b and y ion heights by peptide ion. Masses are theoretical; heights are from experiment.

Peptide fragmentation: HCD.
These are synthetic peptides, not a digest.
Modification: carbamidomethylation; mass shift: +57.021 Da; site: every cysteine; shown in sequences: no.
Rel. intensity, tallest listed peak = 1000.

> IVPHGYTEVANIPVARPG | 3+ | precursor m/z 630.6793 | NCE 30
mz:173.0921 height:100 annotation:y2
mz:213.1598 height:40 annotation:b2
mz:298.6794 height:260 annotation:y6++
mz:329.1932 height:10 annotation:y3
mz:400.2303 height:70 annotation:y4
mz:449.2269 height:20 annotation:b8++
mz:498.7611 height:30 annotation:b9++
mz:499.2987 height:70 annotation:y5
mz:534.2797 height:40 annotation:b10++
mz:591.3011 height:30 annotation:b11++
mz:596.3515 height:1000 annotation:y6
mz:709.4355 height:20 annotation:y7
mz:768.4039 height:10 annotation:b7
mz:823.4785 height:40 annotation:y8
mz:897.4465 height:90 annotation:b8
mz:996.5149 height:60 annotation:b9
mz:1067.5520 height:70 annotation:b10
mz:1181.5950 height:120 annotation:b11
mz:1294.6790 height:20 annotation:b12

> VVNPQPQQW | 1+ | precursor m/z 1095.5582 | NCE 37
mz:199.1441 height:625 annotation:b2
mz:205.0972 height:542 annotation:y1
mz:313.1870 height:792 annotation:b3
mz:333.1557 height:875 annotation:y2
mz:410.2398 height:125 annotation:b4
mz:461.2143 height:125 annotation:y3
mz:558.2671 height:1000 annotation:y4
mz:783.3784 height:42 annotation:y6

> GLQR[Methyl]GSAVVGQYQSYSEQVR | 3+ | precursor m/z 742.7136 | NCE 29
mz:175.1190 height:110 annotation:y1
mz:274.1874 height:60 annotation:y2
mz:342.6930 height:20 annotation:b7++
mz:392.2272 height:130 annotation:b8++
mz:402.2459 height:90 annotation:y3
mz:441.7614 height:110 annotation:b9++
mz:469.2881 height:10 annotation:b4
mz:470.2722 height:60 annotation:b10++
mz:498.7409 height:30 annotation:y8++
mz:531.2885 height:140 annotation:y4
mz:534.3015 height:120 annotation:b11++
mz:580.2725 height:60 annotation:y9++
mz:613.3416 height:40 annotation:b6
mz:615.8331 height:170 annotation:b12++
mz:618.3206 height:400 annotation:y5
mz:644.3018 height:10 annotation:y10++
mz:679.8624 height:20 annotation:b13++
mz:684.3787 height:160 annotation:b7
mz:722.3468 height:10 annotation:y12++
mz:723.3784 height:60 annotation:b14++
mz:781.3839 height:420 annotation:y6
mz:783.4471 height:750 annotation:b8
mz:868.4159 height:1000 annotation:y7
mz:882.5156 height:570 annotation:b9
mz:939.5370 height:220 annotation:b10
mz:996.4745 height:650 annotation:y8
mz:1067.5956 height:450 annotation:b11
mz:1159.5378 height:410 annotation:y9
mz:1230.6589 height:150 annotation:b12
mz:1287.5964 height:50 annotation:y10
mz:1344.6179 height:130 annotation:y11

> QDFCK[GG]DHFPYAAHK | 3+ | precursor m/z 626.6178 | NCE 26
mz:147.1128 height:290 annotation:y1
mz:244.0928 height:100 annotation:b2
mz:284.1717 height:90 annotation:y2
mz:343.6847 height:100 annotation:y6++
mz:355.2088 height:60 annotation:y3
mz:391.1612 height:60 annotation:b3
mz:417.2189 height:140 annotation:y7++
mz:485.7483 height:100 annotation:y8++
mz:543.2618 height:110 annotation:y9++
mz:589.3093 height:130 annotation:y5
mz:596.7457 height:80 annotation:b8++
mz:664.3307 height:200 annotation:y10++
mz:686.3621 height:1000 annotation:y6
mz:744.3461 height:270 annotation:y11++
mz:817.8802 height:320 annotation:y12++
mz:866.3702 height:90 annotation:b13++
mz:875.3937 height:200 annotation:y13++

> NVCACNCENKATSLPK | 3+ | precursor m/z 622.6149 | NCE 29
mz:147.1128 height:30 annotation:y1
mz:214.1186 height:190 annotation:b2
mz:244.1656 height:420 annotation:y2
mz:357.2496 height:40 annotation:y3
mz:374.1493 height:60 annotation:b3
mz:444.2816 height:30 annotation:y4
mz:545.3293 height:40 annotation:y5
mz:574.2924 height:30 annotation:y10++
mz:616.3665 height:50 annotation:y6
mz:631.3139 height:70 annotation:y11++
mz:711.3292 height:190 annotation:y12++
mz:746.8478 height:370 annotation:y13++
mz:826.8631 height:1000 annotation:y14++
mz:858.5043 height:30 annotation:y8
mz:876.3973 height:30 annotation:y15++
mz:987.5469 height:10 annotation:y9
mz:1147.5776 height:30 annotation:y10
mz:1261.6205 height:30 annotation:y11

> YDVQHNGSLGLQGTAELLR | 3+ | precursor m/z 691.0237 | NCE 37
mz:175.1190 height:370 annotation:y1
mz:279.0975 height:120 annotation:b2
mz:288.2030 height:80 annotation:y2
mz:378.1660 height:50 annotation:b3
mz:401.2871 height:180 annotation:y3
mz:530.3297 height:130 annotation:y4
mz:536.2463 height:30 annotation:b10++
mz:601.3668 height:220 annotation:y5
mz:643.2834 height:80 annotation:b5
mz:702.4145 height:150 annotation:y6
mz:757.3264 height:70 annotation:b6
mz:759.4359 height:1000 annotation:y7
mz:814.3478 height:80 annotation:b7
mz:887.4945 height:460 annotation:y8
mz:901.3799 height:170 annotation:b8
mz:1000.5786 height:50 annotation:y9
mz:1014.4639 height:60 annotation:b9
mz:1057.6000 height:80 annotation:y10
mz:1071.4854 height:300 annotation:b10
mz:1428.7805 height:30 annotation:y14

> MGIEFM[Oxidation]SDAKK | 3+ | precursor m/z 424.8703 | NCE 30
mz:147.1128 height:510 annotation:y1
mz:173.6261 height:20 annotation:y3++
mz:189.0692 height:340 annotation:b2
mz:274.6556 height:70 annotation:y5++
mz:275.2078 height:200 annotation:y2
mz:302.1533 height:110 annotation:b3
mz:346.2449 height:410 annotation:y3
mz:348.1733 height:130 annotation:y6++
mz:421.7075 height:260 annotation:y7++
mz:431.1959 height:150 annotation:b4
mz:461.2718 height:250 annotation:y4
mz:486.2288 height:290 annotation:y8++
mz:542.7708 height:180 annotation:y9++
mz:548.3038 height:1000 annotation:y5
mz:571.2816 height:540 annotation:y10++
mz:578.2643 height:140 annotation:b5
mz:695.3392 height:400 annotation:y6
mz:842.4077 height:650 annotation:y7
mz:971.4503 height:680 annotation:y8

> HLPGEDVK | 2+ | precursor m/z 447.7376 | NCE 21
mz:147.1128 height:50 annotation:y1
mz:246.1812 height:340 annotation:y2
mz:251.1503 height:670 annotation:b2
mz:361.2082 height:20 annotation:y3
mz:379.2082 height:20 annotation:y7++
mz:547.2722 height:10 annotation:y5
mz:644.3250 height:1000 annotation:y6
mz:649.2940 height:320 annotation:b6
mz:748.3624 height:50 annotation:b7
mz:757.4091 height:100 annotation:y7